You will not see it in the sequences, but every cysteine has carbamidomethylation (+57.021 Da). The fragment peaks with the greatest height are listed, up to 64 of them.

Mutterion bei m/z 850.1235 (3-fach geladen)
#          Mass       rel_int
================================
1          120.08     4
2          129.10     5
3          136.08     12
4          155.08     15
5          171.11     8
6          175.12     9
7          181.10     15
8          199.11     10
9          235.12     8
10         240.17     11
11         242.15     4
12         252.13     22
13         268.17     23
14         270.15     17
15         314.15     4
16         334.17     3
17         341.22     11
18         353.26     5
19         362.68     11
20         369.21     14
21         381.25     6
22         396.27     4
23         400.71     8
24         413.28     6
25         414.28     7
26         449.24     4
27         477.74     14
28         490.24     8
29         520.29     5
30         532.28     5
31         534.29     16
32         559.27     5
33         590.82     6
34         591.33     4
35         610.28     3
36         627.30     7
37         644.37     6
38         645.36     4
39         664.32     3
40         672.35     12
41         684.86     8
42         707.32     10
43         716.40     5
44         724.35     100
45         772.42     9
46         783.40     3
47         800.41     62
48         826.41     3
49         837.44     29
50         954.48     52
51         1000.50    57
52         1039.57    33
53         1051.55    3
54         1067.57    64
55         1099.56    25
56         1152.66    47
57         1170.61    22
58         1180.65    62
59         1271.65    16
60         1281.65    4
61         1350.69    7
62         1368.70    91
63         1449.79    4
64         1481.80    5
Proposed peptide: ERLCLQPGLLPTAVYLPHWER (95%)
Molecular formula: C117H182N32O30S; Share of listed intensity explained: 92%; Backbone bonds with an ion: 16 of 20; Observed mass: 2547.349 Da; Residues whose order the peaks leave open: E1-C4, W19-E20
Annotation:
- y5, 724.35
- y11, 1368.70
- b9, 1067.57
- b10, 1180.65
- b6, 800.41
- y7, 1000.50
- b8, 954.48
- a10, 1152.66
- a9, 1039.57
- y6, 837.44
- y8, 1099.56
- internal-PGL, 268.17
- y9, 1170.61
- internal-PTA-H2O, 252.13
- internal-PTA, 270.15
- y10, 1271.65
- b9^2, 534.29
- internal-PG, 155.08
- internal-PT-H2O, 181.10
- internal-PTAV, 369.21
- b8^2, 477.74
- b5, 672.35
- imm(Y), 136.08
- y5^2, 362.68
- y5-NH3, 707.32
- internal-PT, 199.11
- y1, 175.12
- a6, 772.42
- internal-PH, 235.12
- internal-GL, 171.11
- y11^2, 684.86
- b6^2, 400.71
- y3, 490.24
- y4, 627.30
- y11-H2O, 1350.69
- b10^2, 590.82
- y12, 1481.80
- internal-PTAVY, 532.28
- b13-H2O^2, 716.40
- b4, 559.27
- internal-PTAVYL, 645.36
- b7^2, 449.24
- b13, 1449.79
- y4^2, 314.15
- internal-LQ, 242.15
- y4-NH3, 610.28
- internal-AVY, 334.17

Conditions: The sample: run type: standard. Fragmentation by HCD. No biological sample was used; the peptides were synthesised.